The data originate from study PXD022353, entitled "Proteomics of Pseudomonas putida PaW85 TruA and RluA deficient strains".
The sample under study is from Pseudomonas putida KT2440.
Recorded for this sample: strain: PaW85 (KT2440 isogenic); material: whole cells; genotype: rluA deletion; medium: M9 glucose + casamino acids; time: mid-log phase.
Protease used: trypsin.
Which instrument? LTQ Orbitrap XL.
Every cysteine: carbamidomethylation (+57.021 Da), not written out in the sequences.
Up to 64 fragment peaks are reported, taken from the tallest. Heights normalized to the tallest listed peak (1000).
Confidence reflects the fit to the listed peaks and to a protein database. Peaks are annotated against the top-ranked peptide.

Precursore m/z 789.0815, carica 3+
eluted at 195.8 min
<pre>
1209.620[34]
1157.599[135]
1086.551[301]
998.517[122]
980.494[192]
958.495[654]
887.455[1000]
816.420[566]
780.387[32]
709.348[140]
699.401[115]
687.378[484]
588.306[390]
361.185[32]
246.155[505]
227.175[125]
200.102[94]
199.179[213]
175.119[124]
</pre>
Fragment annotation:
y1 175.119
y2 246.155
y3 361.185
y5 588.306
y6 687.378
y7 816.420
y8 887.455
y9 958.495
y10 1086.551
y11 1157.599
b2 227.175
b7 699.401
b10 998.517
b10-H2O 980.494
a2 199.179
int AQ 200.102
Candidate: LISLTGNPDSPLAQAAEVNLDAR (prob. 0.99)
Molecular formula: C101H169N29O36 | Matched intensity: 96% | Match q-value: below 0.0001 | Precursor neutral mass: 2364.223 Da | Order taken from the database: S3-N7, P8-S10, P11-L12, N19-L20